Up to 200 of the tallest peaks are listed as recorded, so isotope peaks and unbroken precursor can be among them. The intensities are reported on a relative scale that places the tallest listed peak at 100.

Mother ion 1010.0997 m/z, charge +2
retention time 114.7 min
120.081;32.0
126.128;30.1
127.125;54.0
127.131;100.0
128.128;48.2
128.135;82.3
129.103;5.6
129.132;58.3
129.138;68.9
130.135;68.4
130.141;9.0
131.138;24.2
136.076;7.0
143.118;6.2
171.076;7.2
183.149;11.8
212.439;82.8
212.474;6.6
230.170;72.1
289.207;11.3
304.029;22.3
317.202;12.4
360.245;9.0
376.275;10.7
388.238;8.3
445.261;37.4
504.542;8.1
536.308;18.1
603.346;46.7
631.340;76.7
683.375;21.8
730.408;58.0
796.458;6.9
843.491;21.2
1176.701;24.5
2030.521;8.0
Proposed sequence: (tmt)-SAGWVIPIGLLFC(cam)K(tmt)
ID confidence: confident
Modifications: a TMT 6/10/11-plex tag on the N-terminus, carbamidomethylation on C13 and a TMT 6/10/11-plex tag on K14
Molecular formula: C91[13C]8H157N19[15N]2O21S
Error: +2.8 ppm
Share of listed intensity explained: 86%
Cleavages seen: 10 of 13
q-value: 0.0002
Measured neutral mass: 2018.185 Da
Order taken from the database: P7-L10
Fragment ions: 120.081 imm F, 126.128 reporter ion, 127.125 reporter ion, 127.131 reporter ion, 128.128 reporter ion, 128.135 reporter ion, 129.132 reporter ion, 129.138 reporter ion, 130.135 reporter ion, 130.141 reporter ion, 131.138 reporter ion, 230.170 tag ion, 289.207 a1, 317.202 b1, 360.245 a2, 376.275 y1, 388.238 b2, 445.261 b3, 536.308 y2, 603.346 a4, 631.340 b4, 683.375 y3, 730.408 b5, 796.458 y4, 843.491 b6, 1176.701 y8

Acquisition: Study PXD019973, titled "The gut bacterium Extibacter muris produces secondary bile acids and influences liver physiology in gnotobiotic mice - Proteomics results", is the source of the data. Material from Mus musculus was analysed. Experimental condition: material: liver. The proteins were cleaved with trypsin. Data were collected on Q Exactive HF.